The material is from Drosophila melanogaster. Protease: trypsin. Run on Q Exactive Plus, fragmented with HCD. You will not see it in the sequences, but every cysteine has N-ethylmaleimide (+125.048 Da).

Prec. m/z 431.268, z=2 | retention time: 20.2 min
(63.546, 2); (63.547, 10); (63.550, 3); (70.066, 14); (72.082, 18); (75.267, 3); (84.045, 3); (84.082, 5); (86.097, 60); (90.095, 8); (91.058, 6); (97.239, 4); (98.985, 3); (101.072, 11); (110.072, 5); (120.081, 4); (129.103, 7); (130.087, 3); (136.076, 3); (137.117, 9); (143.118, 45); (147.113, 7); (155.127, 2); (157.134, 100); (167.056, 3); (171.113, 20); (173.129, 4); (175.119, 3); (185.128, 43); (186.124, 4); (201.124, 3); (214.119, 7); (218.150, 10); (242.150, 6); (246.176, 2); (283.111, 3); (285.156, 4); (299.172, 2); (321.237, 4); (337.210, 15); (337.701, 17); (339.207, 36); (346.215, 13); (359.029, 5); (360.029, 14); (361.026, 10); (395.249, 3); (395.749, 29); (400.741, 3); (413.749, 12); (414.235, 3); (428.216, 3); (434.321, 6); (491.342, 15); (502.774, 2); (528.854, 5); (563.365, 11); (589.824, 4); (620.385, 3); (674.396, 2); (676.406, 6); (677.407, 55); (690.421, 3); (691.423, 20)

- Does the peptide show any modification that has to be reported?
  Yes, it bears a heavy SILAC label on K7 and a heavy SILAC label on R8.

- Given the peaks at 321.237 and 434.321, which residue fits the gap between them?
  The interval measures 113.084 and matches leucine or isoleucine (L/I), residue mass 113.084.

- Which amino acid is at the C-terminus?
  R (arginine).

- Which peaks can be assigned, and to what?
  321.237 = y_2 +K[Label:13C(6)15N(2)]R[Label:13C(6)15N(4)], 434.321 = y_3 +L, 491.342 = y_4 +G, 246.176 = y_4 2+, 620.385 = y_5 +E, 395.749 = y_7 2+ +IG, 185.128 = b_2 +AI, 242.150 = b_3 +G, 428.216 = b_5 +EG, 677.407 = b_7 +LK[Label:13C(6)15N(2)], 339.207 = b_7 2+, 157.134 = a_2, 143.118 = internal IG-CO, 171.113 = internal IG, 84.045 = imm E-H2O, 86.097 = imm L/I

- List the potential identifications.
  AIGEGLK[Label:13C(6)15N(2)]R[Label:13C(6)15N(4)]
Confidence in the match: 99%
Runners-up: n/a

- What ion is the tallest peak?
  Identity of m/z 157.134: a_2 - the first 2 residues (AI), charge 1+, minus CO.

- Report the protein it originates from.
  Ran GTPase-activating protein (RanGAP, Q9VIW3), residues 64 to 71 (shared; other genes: 1).